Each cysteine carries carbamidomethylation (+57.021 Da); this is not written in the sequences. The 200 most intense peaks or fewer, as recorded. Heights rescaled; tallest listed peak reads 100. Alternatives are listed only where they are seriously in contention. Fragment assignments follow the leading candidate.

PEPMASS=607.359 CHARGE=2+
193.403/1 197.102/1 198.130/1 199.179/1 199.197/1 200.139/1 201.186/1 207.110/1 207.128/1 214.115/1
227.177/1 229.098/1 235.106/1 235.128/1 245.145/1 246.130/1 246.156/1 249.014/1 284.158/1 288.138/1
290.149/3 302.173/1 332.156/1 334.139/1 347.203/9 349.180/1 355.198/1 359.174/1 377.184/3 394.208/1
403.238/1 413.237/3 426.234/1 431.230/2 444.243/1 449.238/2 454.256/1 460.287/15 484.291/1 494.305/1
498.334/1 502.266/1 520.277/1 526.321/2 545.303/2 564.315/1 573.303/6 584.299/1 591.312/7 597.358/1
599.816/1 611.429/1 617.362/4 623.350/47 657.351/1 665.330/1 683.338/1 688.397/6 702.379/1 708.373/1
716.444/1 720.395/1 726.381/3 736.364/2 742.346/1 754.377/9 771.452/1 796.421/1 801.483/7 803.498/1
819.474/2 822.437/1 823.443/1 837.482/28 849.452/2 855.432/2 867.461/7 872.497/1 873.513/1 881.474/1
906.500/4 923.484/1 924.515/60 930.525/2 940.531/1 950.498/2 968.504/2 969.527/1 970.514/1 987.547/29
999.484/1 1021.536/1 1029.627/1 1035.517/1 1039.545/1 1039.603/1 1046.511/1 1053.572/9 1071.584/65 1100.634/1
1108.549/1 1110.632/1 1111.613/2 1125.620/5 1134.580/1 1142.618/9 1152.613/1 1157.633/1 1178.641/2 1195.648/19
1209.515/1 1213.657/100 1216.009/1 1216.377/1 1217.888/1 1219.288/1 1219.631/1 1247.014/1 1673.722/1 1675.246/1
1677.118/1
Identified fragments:
617.362: y(4)+
688.397: y(5)+
801.483: y(6)+
930.525: y(7)+
987.547: y(8)+
1100.634: y(9)+
227.177: b(2)+
413.237: b(4)+
526.321: b(5)+
597.358: b(6)+
940.531: b(8)+
1039.603: b(9)+
969.527: y(8)-H2O+
970.514: y(8)-NH3+
199.179: a(2)+
Call: LIGELAK(hib)EVR
Chance of being right: 0.40
Neutral mass: 1212.703 Da

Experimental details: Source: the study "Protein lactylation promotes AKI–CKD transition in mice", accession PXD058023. Sample: Mus musculus. Experimental condition: material: kidney. Digestion of the proteins employed trypsin. Mass spectrometer: timsTOF Pro. Fragment peaks have been charge-reduced to 1+ wherever their charge could be determined.